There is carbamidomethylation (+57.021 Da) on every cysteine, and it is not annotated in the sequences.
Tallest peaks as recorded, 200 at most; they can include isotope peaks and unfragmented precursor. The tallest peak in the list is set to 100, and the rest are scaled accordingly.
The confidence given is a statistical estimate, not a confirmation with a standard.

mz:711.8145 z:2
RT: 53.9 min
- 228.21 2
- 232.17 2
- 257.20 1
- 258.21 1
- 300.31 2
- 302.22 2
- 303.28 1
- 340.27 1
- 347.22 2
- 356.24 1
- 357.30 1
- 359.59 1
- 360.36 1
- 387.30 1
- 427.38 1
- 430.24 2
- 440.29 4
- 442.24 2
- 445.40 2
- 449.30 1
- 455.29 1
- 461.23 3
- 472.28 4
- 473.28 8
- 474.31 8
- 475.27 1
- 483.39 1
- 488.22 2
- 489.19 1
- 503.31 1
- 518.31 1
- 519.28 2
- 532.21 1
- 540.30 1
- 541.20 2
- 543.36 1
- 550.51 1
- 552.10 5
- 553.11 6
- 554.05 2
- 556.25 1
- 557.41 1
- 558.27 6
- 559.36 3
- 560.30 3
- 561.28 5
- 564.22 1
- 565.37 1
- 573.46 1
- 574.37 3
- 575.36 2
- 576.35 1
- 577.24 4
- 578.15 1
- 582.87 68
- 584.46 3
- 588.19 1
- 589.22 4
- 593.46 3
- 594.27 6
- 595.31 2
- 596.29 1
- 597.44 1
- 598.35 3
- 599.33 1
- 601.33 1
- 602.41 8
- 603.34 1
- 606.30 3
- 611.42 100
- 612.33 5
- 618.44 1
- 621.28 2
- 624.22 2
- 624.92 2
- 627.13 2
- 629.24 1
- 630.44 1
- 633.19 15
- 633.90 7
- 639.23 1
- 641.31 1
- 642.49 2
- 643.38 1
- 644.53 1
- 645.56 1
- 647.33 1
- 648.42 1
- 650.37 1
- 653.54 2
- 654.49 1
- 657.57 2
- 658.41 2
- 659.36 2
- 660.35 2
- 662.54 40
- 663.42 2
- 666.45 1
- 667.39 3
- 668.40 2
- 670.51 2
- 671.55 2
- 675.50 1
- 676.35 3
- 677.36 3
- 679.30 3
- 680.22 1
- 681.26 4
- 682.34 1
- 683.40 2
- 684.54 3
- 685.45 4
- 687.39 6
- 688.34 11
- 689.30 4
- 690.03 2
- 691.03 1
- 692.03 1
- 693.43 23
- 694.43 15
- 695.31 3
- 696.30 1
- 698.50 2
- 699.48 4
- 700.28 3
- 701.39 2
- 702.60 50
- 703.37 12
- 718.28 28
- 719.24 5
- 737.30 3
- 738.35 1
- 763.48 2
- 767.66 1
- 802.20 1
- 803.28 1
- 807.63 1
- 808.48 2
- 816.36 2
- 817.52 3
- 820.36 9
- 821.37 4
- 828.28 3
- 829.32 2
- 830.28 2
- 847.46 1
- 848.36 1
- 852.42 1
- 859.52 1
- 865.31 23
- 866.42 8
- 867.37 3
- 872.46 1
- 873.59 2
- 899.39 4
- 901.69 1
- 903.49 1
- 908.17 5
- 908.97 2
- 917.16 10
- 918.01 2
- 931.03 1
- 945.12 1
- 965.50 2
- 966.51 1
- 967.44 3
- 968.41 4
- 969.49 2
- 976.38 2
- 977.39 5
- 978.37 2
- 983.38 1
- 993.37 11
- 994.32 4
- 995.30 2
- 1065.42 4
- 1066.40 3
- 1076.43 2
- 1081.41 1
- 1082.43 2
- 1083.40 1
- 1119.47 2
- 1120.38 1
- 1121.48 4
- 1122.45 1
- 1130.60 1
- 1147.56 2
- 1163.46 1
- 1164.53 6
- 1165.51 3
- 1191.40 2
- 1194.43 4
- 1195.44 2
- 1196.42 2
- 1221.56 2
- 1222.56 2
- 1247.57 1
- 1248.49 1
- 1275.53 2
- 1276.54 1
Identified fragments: y2 232.17, b3 302.22, b4 430.24, y4 461.23, b5 558.27, y5 621.28, b6-H2O 687.39, b6-NH3 688.34, b6-NH3 13C 689.30, p-H2O++ 702.60, y6 718.28, y6 13C 719.24, y7 865.31, y7 13C 866.42, y8-NH3 976.38, y8 993.37, y8 13C 994.32, y9 1121.48, y9 13C 1122.45, b10 1191.40
Sequence: MAVQQFPCNDGR [0.99]
Modified residues: only the fixed ones
Molecular formula: C58H91N19O19S2
Monoisotopic mass: 1421.6180 Da
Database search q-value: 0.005
Neutral mass: 1421.614 Da
Order not fixed by the main ion series: M1-V3, N9-D10, G11-R12

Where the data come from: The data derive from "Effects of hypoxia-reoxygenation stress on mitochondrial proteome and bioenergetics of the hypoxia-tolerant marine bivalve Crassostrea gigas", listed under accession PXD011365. The analysed material came from Magallana gigas. The digestion used trypsin. The experiment used CID for fragmentation. Fragment masses are of low resolution, good to about 0.5 m/z.